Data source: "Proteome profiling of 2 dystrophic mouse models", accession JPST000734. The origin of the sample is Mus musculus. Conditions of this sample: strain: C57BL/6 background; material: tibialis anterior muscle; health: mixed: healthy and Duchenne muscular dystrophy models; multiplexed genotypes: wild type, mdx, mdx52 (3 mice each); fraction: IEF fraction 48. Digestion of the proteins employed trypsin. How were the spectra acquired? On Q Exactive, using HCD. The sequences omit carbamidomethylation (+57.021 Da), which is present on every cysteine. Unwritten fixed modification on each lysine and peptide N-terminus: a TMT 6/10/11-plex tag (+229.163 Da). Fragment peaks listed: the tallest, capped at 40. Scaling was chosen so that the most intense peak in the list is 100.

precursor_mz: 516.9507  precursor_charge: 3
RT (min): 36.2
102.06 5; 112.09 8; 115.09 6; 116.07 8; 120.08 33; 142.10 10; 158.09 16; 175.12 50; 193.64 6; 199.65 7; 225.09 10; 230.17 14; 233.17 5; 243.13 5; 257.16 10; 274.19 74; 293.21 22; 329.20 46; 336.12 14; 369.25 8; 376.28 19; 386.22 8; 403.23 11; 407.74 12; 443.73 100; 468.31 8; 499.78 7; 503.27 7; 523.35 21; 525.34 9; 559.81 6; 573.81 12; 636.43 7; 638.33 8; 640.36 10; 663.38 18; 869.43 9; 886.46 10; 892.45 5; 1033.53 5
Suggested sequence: RVGDNDFLEVR [0.99]
Modified residues: only the fixed ones | Formula: C64[13C]4H110N19[15N]O21 | Calculated monoisotopic mass: 1547.8259 Da | Mass error: +2.8 ppm | Share of listed intensity explained: 74% | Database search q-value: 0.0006 | Protein: GTP-binding protein 1 (Gtpbp1, O08582) | Protein's organism: Mus musculus | Measured neutral mass: 1547.830 Da | Residues the ladder does not order: V2-D4
Labelled peaks: 175.12 is y1, 274.19 is y2, 403.23 is y3, 663.38 is y5, 892.45 is y7, 193.64 is b1 2+, 329.20 is b4 2+, 386.22 is b5 2+, 886.46 is b6, 443.73 is b6 2+, 1033.53 is b7, 573.81 is b8 2+, 638.33 is b9 2+, 158.09 is y1-NH3, 257.16 is y2-NH3, 468.31 is b2-NH3, 525.34 is b3-NH3, 640.36 is b4-NH3, 869.43 is b6-NH3, 243.13 is int. LE, 102.06 is imm(E), 112.09 is imm(R-NH3), 120.08 is imm(F), 230.17 is tag ion